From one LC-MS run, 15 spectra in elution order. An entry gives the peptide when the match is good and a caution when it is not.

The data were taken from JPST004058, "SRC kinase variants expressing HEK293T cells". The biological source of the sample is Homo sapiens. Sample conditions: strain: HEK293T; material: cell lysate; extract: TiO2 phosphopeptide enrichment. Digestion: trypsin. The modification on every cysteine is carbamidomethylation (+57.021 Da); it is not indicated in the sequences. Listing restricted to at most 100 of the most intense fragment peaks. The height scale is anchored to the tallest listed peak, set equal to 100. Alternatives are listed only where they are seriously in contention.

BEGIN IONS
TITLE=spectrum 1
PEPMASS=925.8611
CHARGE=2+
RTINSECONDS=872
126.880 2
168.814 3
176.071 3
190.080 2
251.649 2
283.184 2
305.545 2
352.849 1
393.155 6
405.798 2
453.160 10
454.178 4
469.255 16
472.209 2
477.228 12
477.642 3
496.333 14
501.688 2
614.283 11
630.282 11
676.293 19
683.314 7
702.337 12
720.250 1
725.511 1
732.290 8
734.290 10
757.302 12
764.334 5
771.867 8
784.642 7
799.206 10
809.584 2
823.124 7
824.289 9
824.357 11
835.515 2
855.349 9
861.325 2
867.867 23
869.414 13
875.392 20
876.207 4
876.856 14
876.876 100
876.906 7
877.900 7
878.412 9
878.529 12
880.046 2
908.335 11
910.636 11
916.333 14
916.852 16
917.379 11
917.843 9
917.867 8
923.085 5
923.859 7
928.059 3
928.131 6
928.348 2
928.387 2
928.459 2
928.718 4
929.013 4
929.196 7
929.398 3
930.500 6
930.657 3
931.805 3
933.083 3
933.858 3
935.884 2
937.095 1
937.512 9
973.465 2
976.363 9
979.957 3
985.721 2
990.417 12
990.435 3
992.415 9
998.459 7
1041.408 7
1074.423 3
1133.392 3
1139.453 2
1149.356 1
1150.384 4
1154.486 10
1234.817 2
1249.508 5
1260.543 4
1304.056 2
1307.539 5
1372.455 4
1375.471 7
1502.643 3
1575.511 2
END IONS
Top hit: S(+79.97)YDQSLSDSSSHSQDK
Probability: 45%
Not ruled out: SYDQS(+79.97)LSDSSSHSQDK [35%]; SYDQSLS(+79.97)DSSSHSQDK [10%]
Same sequence; the site is what is uncertain.
Annotation for the leading candidate:
477.228 y_4
614.283 y_5
630.282 y_12-H2O^2
676.293 b_6-H3PO4
683.314 y_6-H2O
875.392 y_8
876.876 parent-H3PO4^2
916.852 parent-H2O^2
990.417 y_9
1139.453 b_11-H3PO4
1150.384 b_10
1260.543 y_12-NH3
1502.643 y_14-H2O

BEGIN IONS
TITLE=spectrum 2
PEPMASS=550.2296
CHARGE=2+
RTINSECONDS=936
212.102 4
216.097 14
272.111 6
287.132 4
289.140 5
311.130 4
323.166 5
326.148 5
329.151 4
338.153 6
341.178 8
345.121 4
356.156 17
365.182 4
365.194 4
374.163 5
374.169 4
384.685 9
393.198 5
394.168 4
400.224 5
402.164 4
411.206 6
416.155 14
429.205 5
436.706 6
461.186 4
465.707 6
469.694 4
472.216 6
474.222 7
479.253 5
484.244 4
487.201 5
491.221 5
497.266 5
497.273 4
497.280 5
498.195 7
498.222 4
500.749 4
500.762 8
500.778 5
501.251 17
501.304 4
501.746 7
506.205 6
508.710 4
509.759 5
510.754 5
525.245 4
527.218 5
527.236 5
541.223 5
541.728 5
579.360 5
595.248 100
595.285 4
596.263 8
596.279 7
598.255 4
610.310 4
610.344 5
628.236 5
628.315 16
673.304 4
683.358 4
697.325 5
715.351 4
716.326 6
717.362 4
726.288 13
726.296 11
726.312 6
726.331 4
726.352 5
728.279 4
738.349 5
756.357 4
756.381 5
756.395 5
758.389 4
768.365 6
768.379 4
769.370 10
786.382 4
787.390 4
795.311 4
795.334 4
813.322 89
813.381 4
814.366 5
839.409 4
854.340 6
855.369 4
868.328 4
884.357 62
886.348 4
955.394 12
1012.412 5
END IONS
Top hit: SGAASMPSS(+79.97)PK
Probability: 75%
Not ruled out: SGAASMPS(+79.97)SPK [20%]
Same sequence; the site is what is uncertain.
Annotation for the leading candidate:
216.097 b_3
287.132 b_4
356.156 b_5-H2O
374.169 b_5
487.201 b_6-H2O
497.273 y_5-H3PO4
498.195 y_4
541.223 parent-H2O^2
541.728 parent-H2O^2 13C
595.248 y_5
628.315 y_6-H3PO4
726.288 y_6
786.382 y_8-H3PO4
795.311 y_7-H2O
813.322 y_7
855.369 b_10-H3PO4
884.357 y_8
955.394 y_9
1012.412 y_10

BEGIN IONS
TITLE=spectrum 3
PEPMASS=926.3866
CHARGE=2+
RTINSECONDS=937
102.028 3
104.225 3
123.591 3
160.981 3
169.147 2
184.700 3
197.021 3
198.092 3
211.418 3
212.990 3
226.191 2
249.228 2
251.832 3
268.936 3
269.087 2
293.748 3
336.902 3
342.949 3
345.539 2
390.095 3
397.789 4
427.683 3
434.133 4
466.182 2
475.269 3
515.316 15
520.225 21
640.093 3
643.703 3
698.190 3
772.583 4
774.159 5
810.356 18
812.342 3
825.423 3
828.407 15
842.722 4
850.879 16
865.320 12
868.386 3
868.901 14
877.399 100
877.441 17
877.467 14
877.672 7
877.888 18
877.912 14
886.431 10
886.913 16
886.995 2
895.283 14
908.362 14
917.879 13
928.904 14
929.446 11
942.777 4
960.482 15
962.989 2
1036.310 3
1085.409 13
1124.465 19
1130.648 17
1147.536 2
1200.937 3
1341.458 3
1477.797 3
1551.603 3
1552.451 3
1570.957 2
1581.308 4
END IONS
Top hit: INSAVY(+79.97)S(+79.97)ADESLSAHK
Probability: 30%
Not ruled out: INS(+79.97)AVYS(+79.97)ADESLSAHK [10%]; INSAVY(+79.97)SADESLS(+79.97)AHK [5%]
Same sequence; the site is what is uncertain.
Annotation for the leading candidate:
877.399 parent-H3PO4^2
886.431 y_8
895.283 b_7
917.879 parent-NH3^2
1124.465 y_10

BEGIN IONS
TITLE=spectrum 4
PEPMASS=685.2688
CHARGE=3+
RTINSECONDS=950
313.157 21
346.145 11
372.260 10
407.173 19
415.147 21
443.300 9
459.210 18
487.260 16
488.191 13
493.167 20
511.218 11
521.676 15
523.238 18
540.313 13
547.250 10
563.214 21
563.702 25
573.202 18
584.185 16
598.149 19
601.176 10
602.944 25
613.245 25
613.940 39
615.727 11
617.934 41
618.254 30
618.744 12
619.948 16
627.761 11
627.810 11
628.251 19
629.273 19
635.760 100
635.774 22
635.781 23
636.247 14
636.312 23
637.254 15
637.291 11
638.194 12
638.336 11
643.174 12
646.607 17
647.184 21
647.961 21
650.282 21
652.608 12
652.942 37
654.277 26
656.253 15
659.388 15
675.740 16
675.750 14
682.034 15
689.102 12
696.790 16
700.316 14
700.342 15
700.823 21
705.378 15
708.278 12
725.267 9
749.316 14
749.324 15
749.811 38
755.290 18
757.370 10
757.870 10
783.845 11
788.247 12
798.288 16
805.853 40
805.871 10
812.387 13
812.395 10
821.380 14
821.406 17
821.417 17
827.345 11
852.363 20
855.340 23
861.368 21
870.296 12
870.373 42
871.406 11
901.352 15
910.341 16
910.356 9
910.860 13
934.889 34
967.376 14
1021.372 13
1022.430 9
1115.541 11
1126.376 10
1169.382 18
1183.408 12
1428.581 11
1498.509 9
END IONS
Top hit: SEEIS(+79.97)ESES(+79.97)EETNAPKK
Probability: 50%
Not ruled out: SEEIS(+79.97)ES(+79.97)ESEETNAPKK [25%]; SEEIS(+79.97)ESESEET(+79.97)NAPKK [10%]; SEEISES(+79.97)ES(+79.97)EETNAPKK [5%]
Same sequence; the site is what is uncertain.
Annotation for the leading candidate:
372.260 y_3
443.300 y_4
459.210 b_4
540.313 y_5-NH3
613.245 y_15^3
650.282 y_11^2
652.608 parent-H3PO4^3
656.253 y_16^3
749.316 y_13-H3PO4^2
798.288 y_13^2
805.853 y_14-H3PO4^2
870.373 y_15-H3PO4^2
910.356 y_15-H2O^2
910.860 y_15-NH3^2
934.889 y_16-H3PO4^2
1169.382 b_10-H3PO4
1428.581 y_12

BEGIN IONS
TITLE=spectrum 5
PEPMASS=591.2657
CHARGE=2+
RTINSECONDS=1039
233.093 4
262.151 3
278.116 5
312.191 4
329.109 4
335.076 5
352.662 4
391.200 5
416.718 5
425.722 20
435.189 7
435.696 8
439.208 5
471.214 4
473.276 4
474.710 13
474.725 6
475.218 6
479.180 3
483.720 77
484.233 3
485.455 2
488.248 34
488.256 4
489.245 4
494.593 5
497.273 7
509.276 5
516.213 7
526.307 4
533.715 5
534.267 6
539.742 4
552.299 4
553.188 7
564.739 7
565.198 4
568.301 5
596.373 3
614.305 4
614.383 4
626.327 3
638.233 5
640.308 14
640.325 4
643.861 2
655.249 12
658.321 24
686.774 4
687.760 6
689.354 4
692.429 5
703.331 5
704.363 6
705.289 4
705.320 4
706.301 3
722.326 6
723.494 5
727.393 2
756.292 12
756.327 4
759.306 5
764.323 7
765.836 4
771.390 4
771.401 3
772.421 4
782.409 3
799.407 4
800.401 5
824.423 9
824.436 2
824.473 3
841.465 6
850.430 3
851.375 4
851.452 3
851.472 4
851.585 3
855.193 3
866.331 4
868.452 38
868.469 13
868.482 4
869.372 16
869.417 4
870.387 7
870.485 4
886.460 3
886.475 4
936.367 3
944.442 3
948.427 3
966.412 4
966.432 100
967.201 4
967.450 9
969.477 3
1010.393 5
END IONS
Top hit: SQPLTS(+79.97)PESR
Probability: 98%
Not ruled out: none found
Annotation:
262.151 y_2
312.191 int PLT
391.200 y_3
435.189 y_7^2
471.214 y_4-NH3
474.710 y_8-H2O^2
483.720 y_8^2
488.248 y_4
509.276 b_5-H2O
655.249 y_5
658.321 y_6-H3PO4
705.289 int PLTS(+79.97)PE
756.292 y_6
771.401 y_7-H3PO4
851.375 y_7-H2O
868.452 y_8-H3PO4
869.372 y_7
948.427 y_8-H2O
966.432 y_8

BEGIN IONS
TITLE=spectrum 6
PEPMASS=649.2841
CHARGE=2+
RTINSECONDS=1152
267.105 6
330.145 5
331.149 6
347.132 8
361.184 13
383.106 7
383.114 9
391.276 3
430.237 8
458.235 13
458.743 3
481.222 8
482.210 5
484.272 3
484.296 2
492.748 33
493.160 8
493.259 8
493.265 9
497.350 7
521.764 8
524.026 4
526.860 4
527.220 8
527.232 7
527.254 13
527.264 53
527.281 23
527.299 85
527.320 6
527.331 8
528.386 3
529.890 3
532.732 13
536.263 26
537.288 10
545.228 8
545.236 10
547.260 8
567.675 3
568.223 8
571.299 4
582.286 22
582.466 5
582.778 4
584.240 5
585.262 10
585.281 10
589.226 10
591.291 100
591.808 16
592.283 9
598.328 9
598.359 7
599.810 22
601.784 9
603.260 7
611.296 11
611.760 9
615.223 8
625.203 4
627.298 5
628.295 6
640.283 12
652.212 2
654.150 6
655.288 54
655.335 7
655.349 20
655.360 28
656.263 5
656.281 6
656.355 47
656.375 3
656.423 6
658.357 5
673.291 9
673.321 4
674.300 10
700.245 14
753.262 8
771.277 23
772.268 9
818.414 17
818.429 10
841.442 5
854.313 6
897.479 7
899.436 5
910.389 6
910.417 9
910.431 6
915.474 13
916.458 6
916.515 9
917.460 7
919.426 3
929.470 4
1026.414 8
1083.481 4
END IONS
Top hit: GASS(+79.97)PYGAPGTPR
Probability: 95%
Not ruled out: none found
Annotation:
430.237 y_4
458.235 y_9^2
492.748 y_10-H3PO4^2
527.299 y_5
532.732 y_10-H2O^2
536.263 y_11-H3PO4^2
545.236 b_6-H3PO4
585.262 y_11^2
598.328 y_6
611.760 y_12-H2O^2
625.203 b_6-H2O
640.283 parent-H2O^2
655.349 y_7
673.291 b_8-H3PO4
700.245 b_7
753.262 b_8-H2O
771.277 b_8
818.414 y_8
915.474 y_9

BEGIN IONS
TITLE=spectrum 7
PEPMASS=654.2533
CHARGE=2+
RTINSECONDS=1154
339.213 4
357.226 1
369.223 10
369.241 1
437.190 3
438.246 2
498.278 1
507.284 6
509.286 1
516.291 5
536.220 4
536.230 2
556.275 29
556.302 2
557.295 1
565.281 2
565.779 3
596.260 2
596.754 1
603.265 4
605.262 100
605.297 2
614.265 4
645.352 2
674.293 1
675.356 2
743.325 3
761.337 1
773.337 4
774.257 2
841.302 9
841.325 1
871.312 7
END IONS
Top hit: T(+79.97)KPEAS(+79.97)GSENK
Probability: 50%
Not ruled out: T(+79.97)KPEASGS(+79.97)ENK [40%]
Same sequence; the site is what is uncertain.
Annotation for the leading candidate:
536.220 b_4
603.265 y_6-H3PO4
605.262 parent-H3PO4^2
774.257 b_6

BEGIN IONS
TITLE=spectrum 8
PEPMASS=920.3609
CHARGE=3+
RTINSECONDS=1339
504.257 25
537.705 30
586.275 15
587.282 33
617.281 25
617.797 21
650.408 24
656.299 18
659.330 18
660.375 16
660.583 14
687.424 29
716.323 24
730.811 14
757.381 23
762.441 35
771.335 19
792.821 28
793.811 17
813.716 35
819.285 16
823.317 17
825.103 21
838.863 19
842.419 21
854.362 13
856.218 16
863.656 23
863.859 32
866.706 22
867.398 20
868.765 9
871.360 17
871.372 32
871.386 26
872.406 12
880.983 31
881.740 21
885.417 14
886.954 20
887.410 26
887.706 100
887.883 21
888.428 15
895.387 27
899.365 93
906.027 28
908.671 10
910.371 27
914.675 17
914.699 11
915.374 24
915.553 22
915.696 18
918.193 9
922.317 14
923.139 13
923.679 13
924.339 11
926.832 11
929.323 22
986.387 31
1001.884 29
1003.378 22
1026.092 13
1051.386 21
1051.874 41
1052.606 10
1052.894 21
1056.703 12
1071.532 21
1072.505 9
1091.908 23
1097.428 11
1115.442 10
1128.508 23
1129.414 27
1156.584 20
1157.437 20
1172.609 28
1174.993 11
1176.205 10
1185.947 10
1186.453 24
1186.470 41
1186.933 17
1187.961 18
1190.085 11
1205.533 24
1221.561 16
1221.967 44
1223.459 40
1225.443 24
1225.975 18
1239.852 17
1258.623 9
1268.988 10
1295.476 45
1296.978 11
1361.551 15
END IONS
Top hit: GLM(+15.99)AGGRPEGQY(+79.97)SEDEDTDTDEYK
Probability: 50%
Not ruled out: GLM(+15.99)AGGRPEGQYS(+79.97)EDEDTDTDEYK [40%]
Same sequence; the site is what is uncertain.
Annotation for the leading candidate:
659.330 b_7
863.656 y_22^3
867.398 b_9-H2O
871.372 y_7
885.417 b_9
887.706 parent-H3PO4^3
914.675 parent-NH3^3
929.323 y_15-NH3^2
986.387 y_8
1052.894 b_19^2
1097.428 y_9-H2O
1115.442 y_9
1157.437 y_19^2
1185.947 y_20^2
1186.453 y_20^2 13C
1225.443 b_22^2

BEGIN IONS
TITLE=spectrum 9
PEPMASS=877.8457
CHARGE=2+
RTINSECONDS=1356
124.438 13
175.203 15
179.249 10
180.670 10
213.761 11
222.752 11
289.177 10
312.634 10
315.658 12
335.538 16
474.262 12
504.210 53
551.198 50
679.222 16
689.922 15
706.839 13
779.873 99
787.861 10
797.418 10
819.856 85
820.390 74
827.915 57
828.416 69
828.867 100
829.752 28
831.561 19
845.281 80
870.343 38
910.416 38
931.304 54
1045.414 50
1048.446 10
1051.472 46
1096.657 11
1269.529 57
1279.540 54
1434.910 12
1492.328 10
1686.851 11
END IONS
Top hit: RASS(+79.97)DLSIAS(+79.97)SEEDK
Probability: 10%
Not ruled out: RASS(+79.97)DLSIASS(+79.97)EEDK [10%]; RASSDLS(+79.97)IAS(+79.97)SEEDK [10%]; RASSDLS(+79.97)IASS(+79.97)EEDK [10%]
Same sequence; the site is what is uncertain.
Annotation for the leading candidate:
828.867 parent-H3PO4^2
845.281 y_7
910.416 b_8
1045.414 y_9

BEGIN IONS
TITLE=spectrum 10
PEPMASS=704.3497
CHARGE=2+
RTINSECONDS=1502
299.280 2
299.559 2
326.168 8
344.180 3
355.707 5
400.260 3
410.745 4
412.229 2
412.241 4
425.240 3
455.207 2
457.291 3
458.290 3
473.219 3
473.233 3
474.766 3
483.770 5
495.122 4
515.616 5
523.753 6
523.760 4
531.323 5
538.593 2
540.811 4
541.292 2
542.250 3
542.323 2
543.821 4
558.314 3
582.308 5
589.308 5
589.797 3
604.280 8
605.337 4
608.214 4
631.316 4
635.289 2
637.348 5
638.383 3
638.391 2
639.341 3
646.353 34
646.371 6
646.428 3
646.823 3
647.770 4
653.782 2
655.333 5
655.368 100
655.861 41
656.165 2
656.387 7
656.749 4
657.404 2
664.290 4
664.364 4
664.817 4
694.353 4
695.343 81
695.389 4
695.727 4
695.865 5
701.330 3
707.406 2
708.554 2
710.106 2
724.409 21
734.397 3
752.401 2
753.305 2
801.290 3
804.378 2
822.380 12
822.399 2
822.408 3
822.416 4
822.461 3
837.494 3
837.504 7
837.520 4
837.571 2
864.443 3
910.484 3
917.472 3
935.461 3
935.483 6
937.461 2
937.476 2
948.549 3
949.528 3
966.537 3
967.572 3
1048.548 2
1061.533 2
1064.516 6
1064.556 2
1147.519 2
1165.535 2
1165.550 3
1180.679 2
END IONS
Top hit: ETIELS(+79.97)PTGRPK
Probability: 95%
Not ruled out: none found
Annotation:
326.168 b_3-H2O
344.180 b_3
400.260 y_3
412.229 int PTGR
455.207 b_4-H2O
457.291 y_4
473.219 b_4
483.770 y_9-H3PO4^2
523.753 y_9-H2O^2
582.308 b_11-H3PO4^2
589.308 y_10^2
631.316 y_11-NH3^2
655.333 b_6-H3PO4
655.368 parent-H3PO4^2
695.343 parent-H2O^2
724.409 y_7-H3PO4
753.305 b_6
804.378 y_7-H2O
822.380 y_7
837.494 y_8-H3PO4
917.472 y_8-H2O
935.461 y_8
966.537 y_9-H3PO4
1064.516 y_9
1147.519 b_10-NH3
1180.679 y_11-H3PO4

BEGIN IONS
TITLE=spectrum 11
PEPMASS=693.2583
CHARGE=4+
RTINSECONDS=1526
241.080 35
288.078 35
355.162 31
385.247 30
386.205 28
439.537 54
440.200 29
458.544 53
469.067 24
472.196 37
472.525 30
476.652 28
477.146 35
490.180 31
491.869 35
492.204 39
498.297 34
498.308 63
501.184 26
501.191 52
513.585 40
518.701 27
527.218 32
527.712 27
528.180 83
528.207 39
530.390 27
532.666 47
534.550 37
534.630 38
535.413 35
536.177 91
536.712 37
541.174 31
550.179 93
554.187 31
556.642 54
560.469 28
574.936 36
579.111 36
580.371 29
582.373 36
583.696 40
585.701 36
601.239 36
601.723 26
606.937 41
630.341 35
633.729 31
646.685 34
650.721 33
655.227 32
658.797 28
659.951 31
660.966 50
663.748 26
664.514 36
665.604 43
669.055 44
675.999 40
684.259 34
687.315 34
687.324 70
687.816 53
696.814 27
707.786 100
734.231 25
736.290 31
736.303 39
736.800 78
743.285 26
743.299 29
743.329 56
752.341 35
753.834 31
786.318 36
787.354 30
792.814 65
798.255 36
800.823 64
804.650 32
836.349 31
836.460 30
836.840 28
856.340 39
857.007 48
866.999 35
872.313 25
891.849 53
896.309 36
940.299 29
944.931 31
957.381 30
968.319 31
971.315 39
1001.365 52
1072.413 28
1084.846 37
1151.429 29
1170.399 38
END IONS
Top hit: DGDEKT(+79.97)DEEAEGPYS(+79.97)DNEMLTHK
Probability: 75%
Not ruled out: DGDEKT(+79.97)DEEAEGPY(+79.97)SDNEMLTHK [5%]; DGDEKT(+79.97)DEEAEGPYSDNEMLT(+79.97)HK [5%]
Same sequence; the site is what is uncertain.
Annotation for the leading candidate:
288.078 b_3
355.162 int AEGP
472.196 y_11^3
476.652 b_8-H2O^2
477.146 b_8-NH3^2
498.308 y_4
501.191 b_9-H3PO4^2
527.218 b_5-H2O
536.712 b_10-H3PO4^2
541.174 b_9-H2O^2
550.179 b_9^2
554.187 int DEKT(+79.97)
585.701 b_10^2
601.239 b_11-H3PO4^2
658.797 y_11-H3PO4^2
687.315 y_12-H3PO4^2
687.816 y_12-H3PO4^2 13C
707.786 y_11^2
736.303 y_12^2
743.285 b_7-H3PO4
787.354 y_14-H3PO4^2
800.823 y_13^2
836.349 y_14^2
872.313 b_8-H3PO4
891.849 y_15-H2O^2
1001.365 b_9-H3PO4
1072.413 b_10-H3PO4
1170.399 b_10

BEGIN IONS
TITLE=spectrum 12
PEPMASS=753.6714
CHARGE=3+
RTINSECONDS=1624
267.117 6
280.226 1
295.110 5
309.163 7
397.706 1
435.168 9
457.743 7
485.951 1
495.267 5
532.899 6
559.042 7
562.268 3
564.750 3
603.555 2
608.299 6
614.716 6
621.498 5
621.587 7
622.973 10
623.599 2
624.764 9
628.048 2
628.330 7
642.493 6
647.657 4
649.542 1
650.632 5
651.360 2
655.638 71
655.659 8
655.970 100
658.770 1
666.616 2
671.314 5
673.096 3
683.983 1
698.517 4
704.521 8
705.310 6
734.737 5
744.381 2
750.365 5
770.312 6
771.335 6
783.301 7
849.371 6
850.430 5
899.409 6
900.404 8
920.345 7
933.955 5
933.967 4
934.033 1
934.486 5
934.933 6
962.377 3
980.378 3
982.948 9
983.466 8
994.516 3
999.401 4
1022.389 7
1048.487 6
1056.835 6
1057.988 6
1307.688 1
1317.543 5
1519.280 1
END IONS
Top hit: YMPAVTSTPTVNQHETS(+79.97)TSK
Probability: 25%
Not ruled out: YMPAVTSTPTVNQHETSTS(+79.97)K [20%]; YMPAVTSTPTVNQHET(+79.97)STSK [15%]; YMPAVTSTPTVNQHETST(+79.97)SK [10%]
Same sequence; the site is what is uncertain.
Annotation for the leading candidate:
267.117 a_2
295.110 b_2
435.168 y_7^2
562.268 b_5
655.638 y_18^3
655.970 y_18^3 13C
849.371 y_15^2
933.967 y_18-H3PO4^2
980.378 y_8-NH3
982.948 y_18^2

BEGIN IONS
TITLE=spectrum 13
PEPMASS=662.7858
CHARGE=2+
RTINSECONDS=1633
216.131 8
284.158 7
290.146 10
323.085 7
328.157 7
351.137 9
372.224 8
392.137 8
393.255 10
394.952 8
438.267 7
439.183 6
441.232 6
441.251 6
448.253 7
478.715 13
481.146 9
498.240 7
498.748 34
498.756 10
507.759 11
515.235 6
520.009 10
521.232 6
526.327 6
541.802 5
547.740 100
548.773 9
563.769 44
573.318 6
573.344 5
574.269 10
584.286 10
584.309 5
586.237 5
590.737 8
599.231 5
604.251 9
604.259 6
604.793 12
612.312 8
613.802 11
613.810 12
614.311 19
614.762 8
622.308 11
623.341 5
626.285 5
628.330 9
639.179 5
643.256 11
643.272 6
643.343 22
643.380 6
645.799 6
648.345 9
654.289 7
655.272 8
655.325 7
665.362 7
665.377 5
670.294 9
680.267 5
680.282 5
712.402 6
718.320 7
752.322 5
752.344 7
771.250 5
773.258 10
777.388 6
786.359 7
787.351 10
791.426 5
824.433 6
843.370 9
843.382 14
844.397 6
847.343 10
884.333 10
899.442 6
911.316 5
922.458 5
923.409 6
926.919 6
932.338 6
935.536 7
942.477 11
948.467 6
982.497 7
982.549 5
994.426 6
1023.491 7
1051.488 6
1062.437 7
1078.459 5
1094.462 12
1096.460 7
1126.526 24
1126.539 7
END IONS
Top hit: TEPLIS(+79.97)PGCDR
Probability: 99%
Not ruled out: none found
Annotation:
290.146 y_2
441.232 b_4
498.748 y_9-H3PO4^2
547.740 y_9^2
586.237 y_5-H2O
604.251 y_5
613.802 parent-H3PO4^2
623.341 b_6-H3PO4
771.250 y_6
786.359 y_7-H3PO4
884.333 y_7
899.442 y_8-H3PO4
1094.462 y_9

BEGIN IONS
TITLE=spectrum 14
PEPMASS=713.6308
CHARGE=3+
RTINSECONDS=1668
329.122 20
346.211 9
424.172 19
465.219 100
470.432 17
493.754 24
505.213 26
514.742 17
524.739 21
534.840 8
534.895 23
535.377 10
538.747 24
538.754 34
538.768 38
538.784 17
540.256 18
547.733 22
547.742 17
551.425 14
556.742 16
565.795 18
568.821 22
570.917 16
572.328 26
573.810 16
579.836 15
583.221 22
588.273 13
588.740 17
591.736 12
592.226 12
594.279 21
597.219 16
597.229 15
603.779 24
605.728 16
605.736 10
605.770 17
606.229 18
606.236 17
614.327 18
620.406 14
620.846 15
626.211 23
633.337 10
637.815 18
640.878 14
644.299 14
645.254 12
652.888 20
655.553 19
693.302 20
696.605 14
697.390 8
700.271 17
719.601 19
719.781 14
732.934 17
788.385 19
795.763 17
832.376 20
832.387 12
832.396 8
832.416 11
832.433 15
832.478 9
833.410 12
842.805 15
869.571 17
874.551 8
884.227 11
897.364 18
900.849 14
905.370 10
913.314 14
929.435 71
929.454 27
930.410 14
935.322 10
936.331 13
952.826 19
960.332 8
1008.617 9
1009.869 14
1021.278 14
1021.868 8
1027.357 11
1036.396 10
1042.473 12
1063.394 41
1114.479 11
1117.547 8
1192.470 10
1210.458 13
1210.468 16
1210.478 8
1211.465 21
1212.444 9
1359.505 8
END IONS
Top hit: ERTS(+79.97)S(+79.97)LTQFPPSQSEER
Probability: 35%
Not ruled out: ERTSS(+79.97)LT(+79.97)QFPPSQSEER [15%]; ERT(+79.97)SS(+79.97)LTQFPPSQSEER [15%]; ERTS(+79.97)SLT(+79.97)QFPPSQSEER [10%]
Same sequence; the site is what is uncertain.
Annotation for the leading candidate:
465.219 y_8^2
538.754 y_9^2
556.742 b_9-H3PO4^2
594.279 y_10-NH3^2
597.219 b_9-NH3^2
605.728 b_9^2
606.229 b_9^2 13C
644.299 y_11-H2O^2
645.254 b_10-H2O^2
832.376 y_7
929.435 y_8
935.322 b_7
1063.394 b_8
1210.458 b_9

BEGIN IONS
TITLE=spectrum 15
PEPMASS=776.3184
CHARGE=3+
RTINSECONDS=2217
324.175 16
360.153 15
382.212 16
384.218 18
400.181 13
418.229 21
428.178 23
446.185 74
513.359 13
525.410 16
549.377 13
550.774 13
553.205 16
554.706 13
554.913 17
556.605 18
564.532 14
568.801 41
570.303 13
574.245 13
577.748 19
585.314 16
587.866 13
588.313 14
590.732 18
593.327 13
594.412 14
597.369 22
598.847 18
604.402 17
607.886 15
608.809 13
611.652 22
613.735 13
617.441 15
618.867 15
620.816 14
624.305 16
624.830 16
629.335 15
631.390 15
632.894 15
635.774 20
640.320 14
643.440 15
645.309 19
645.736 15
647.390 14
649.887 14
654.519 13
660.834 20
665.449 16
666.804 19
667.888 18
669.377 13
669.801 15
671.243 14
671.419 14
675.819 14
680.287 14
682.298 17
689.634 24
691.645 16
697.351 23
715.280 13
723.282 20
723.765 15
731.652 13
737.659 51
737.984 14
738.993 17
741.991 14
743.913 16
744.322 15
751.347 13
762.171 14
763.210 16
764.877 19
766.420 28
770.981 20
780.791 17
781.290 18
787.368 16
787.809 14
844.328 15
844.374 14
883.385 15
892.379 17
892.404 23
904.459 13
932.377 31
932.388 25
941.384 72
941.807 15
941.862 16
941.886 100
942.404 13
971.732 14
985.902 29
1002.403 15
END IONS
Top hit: GTEASPPQNNSGSS(+79.97)S(+79.97)PVFTFR
Probability: 30%
Not ruled out: GTEASPPQNNS(+79.97)GSSS(+79.97)PVFTFR [25%]; GTEASPPQNNSGS(+79.97)SS(+79.97)PVFTFR [20%]
Same sequence; the site is what is uncertain.
Annotation for the leading candidate:
418.229 y_7-H3PO4^2
428.178 b_5-H2O
446.185 b_5
570.303 y_4
613.735 y_10-H2O^2
669.377 y_5
723.282 y_12^2
766.420 y_6
844.328 y_14^2
892.404 y_16-H3PO4^2
932.377 y_16-H2O^2
941.384 y_16^2
941.886 y_16^2 13C